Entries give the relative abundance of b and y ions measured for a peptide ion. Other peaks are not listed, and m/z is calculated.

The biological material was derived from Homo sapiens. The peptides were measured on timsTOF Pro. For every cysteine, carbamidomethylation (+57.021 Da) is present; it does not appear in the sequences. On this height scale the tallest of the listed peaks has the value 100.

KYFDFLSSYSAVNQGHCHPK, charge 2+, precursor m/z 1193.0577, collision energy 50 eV
```text
244.166 (16.9) y2
381.224 (22.5) y3
554.261 (100.0) b4
678.314 (22.5) y5
701.329 (22.5) b5
735.336 (30.0) y6
814.413 (24.4) b6
901.445 (25.0) b7
977.437 (15.0) y8
988.477 (6.2) b8
1076.505 (6.2) y9
1147.542 (34.4) y10
1234.575 (6.2) y11
1397.638 (24.4) y12
1408.678 (8.1) b12
1484.670 (20.6) y13
1650.780 (13.1) b14
1684.786 (21.3) y15
```

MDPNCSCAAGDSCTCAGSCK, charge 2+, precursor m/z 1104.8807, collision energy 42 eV
```text
307.143 (43.8) y2
394.175 (67.2) y3
451.197 (79.7) y4
458.170 (75.0) b4
522.234 (42.2) y5
618.201 (92.2) b5
682.265 (100.0) y6
705.233 (93.8) b6
783.312 (84.4) y7
865.264 (17.2) b7
936.301 (65.6) b8
943.343 (37.5) y8
1007.338 (76.6) b9
1030.375 (92.2) y9
1064.359 (17.2) b10
1145.402 (39.1) y10
1179.386 (62.5) b11
1202.423 (81.2) y11
1266.418 (15.6) b12
1273.461 (53.1) y12
1426.449 (37.5) b13
1504.528 (42.2) y14
1591.560 (70.3) y15
```

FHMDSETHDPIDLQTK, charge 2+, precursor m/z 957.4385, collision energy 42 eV
```text
248.160 (40.0) y2
285.135 (49.5) b2
376.219 (51.6) y3
416.175 (56.8) b3
489.303 (100.0) y4
531.202 (46.3) b4
604.330 (10.5) y5
618.234 (11.6) b5
747.277 (63.1) b6
814.467 (62.1) y7
848.324 (11.6) b7
929.494 (40.0) y8
985.383 (11.6) b8
1066.553 (10.5) y9
1100.410 (15.8) b9
1167.600 (21.1) y10
1310.547 (43.2) b11
```

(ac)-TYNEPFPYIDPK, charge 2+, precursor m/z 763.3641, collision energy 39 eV
```text
244.166 (100.0) y2
359.193 (54.1) y3
635.340 (70.4) y5
891.388 (26.5) b7
1167.536 (24.5) b9
1282.563 (46.9) b10
```

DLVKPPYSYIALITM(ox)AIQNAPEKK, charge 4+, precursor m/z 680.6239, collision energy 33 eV
```text
229.118 (14.3) b2
251.155 (70.2) y4++
407.229 (88.1) b7++
532.277 (44.0) b9++
553.334 (36.9) b5
573.303 (71.4) y10++
588.819 (94.0) b10++
624.337 (14.3) b11++
686.383 (27.4) y6
737.421 (14.3) b13++
772.429 (100.0) y14++
813.451 (42.8) b7
814.442 (27.4) y7
828.971 (69.0) y15++
861.463 (58.3) b15++
1017.553 (71.4) b18++
1035.551 (60.7) y18++
1063.546 (47.6) b9
1074.574 (26.2) b19++
1176.630 (44.0) b10
```

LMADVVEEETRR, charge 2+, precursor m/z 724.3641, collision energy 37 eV
```text
245.132 (100.0) b2
316.169 (25.3) b3
431.196 (62.1) b4
432.268 (75.8) y3
530.264 (31.6) b5
561.310 (37.9) y4
629.333 (54.7) b6
690.353 (76.9) y5
758.375 (57.9) b7
819.396 (52.6) y6
887.418 (35.8) b8
918.464 (42.1) y7
1017.532 (25.3) y8
1203.596 (48.4) y10
1273.609 (36.8) b11
```